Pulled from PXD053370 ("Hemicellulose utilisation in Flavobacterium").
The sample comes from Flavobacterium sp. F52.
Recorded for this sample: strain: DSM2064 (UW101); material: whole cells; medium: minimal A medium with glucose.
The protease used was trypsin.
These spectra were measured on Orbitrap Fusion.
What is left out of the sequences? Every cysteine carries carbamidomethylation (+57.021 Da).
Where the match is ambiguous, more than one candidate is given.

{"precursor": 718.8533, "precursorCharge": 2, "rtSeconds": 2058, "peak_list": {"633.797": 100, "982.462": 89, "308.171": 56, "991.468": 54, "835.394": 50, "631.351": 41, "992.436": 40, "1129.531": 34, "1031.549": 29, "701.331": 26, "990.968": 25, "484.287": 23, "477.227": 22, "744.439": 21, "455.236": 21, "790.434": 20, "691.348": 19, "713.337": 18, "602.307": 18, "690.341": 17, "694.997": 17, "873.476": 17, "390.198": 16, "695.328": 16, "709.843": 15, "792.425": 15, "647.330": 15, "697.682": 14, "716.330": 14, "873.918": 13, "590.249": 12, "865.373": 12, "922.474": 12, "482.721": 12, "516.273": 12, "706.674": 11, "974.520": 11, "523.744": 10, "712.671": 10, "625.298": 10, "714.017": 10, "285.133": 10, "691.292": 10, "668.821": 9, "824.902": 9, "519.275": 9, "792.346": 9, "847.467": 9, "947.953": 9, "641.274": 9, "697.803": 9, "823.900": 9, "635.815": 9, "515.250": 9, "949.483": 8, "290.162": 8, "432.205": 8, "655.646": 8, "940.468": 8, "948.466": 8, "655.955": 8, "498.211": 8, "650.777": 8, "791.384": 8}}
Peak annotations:
390.198 y(4)
477.227 y(5)
647.330 y(7)
835.394 y(9)
982.462 y(10)
1129.531 y(11)
633.797 y(12)++
690.341 y(13)++
308.171 b(3)
455.236 b(4)
602.307 b(5)
290.162 b(3)-H2O
515.250 b(10)-H2O++
709.843 parent-H2O++
285.133 internal HF
Proposed peptide: GIHFFGMGISGGEK (99%)
Mass error: +0.2 ppm; Share of listed intensity explained: 40%; Backbone bonds with an ion: 8 of 13; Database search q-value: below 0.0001; Order taken from the database: G6-M7, G8-I9, G11-K14
Probable co-eluting peptide: ATSFTHAM(+15.99)QMGTEIFHSLK [z=3] - y(4) 484.287, y(5) 631.351, b(7) 716.330, y(6) 744.439, y(7) 873.476, y(8) 974.520, y(9) 1031.549